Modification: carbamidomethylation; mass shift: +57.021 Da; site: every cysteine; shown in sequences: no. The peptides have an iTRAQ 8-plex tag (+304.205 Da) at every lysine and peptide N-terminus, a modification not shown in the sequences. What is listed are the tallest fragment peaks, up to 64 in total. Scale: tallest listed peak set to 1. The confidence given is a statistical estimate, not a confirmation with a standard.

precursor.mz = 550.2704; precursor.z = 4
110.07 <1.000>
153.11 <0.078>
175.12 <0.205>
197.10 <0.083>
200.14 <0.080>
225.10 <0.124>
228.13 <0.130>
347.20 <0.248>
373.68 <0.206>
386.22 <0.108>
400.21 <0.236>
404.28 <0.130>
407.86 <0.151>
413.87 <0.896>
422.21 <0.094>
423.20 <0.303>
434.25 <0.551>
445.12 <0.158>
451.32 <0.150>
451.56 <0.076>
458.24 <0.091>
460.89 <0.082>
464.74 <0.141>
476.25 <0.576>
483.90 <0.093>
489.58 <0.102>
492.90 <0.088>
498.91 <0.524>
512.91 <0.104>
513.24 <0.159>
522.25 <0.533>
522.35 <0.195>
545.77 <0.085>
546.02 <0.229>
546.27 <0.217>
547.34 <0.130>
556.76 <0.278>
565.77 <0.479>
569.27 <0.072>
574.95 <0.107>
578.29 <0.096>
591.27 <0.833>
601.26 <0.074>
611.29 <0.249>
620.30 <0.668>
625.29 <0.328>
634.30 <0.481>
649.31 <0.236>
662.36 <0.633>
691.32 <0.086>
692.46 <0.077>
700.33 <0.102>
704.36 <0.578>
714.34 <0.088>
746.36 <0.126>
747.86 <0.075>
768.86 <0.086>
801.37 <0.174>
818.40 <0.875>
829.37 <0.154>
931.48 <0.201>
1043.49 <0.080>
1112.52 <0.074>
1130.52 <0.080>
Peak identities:
- y1, 175.12
- y3, 347.20
- y4, 476.25
- y5, 591.27
- y6, 704.36
- y7, 818.40
- y8, 931.48
- y10^2+, 578.29
- y12^2+, 700.33
- y13^2+, 768.86
- y13^3+, 512.91
- b1, 434.25
- b2, 547.34
- b3, 662.36
- b4^2+, 400.21
- b5^2+, 464.74
- b6, 1043.49
- b6^2+, 522.25
- b7, 1130.52
- b7^2+, 565.77
- b8^2+, 634.30
- b8^3+, 423.20
- b9^3+, 460.89
- b10^2+, 747.86
- b10^3+, 498.91
- b12^3+, 574.95
- y4-H2O, 458.24
- y7-NH3, 801.37
- y12-H2O^2+, 691.32
- b6-H2O^2+, 513.24
- b7-H2O, 1112.52
- b7-H2O^2+, 556.76
- b8-H2O^2+, 625.29
- prec-H2O^4+, 545.77
- prec-NH3^4+, 546.02
- int SH-CO, 197.10
- int LN-CO, 200.14
- int SH, 225.10
- int LN, 228.13
- imm(H), 110.07
- prec-NH3^4+ isotope, 546.27
Rank 1: ELDHEDSHLNLDETAR (confidence 99%)
Modified residues: only the fixed ones
Elemental formula: C84[13C]7H144N27[15N]O35
Calculated mass: 2197.0554 Da
Precursor error: -1.3 ppm
Residues the ladder does not order: T14-A15

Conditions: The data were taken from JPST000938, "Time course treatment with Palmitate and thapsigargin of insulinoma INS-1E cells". Sampled organism(s): Rattus rattus. Sample conditions: material: INS-1E insulinoma cells; strain: INS-1E. The protein sample was treated with trypsin for digestion. Fragmentation was carried out by HCD, with LTQ Orbitrap Velos as the instrument.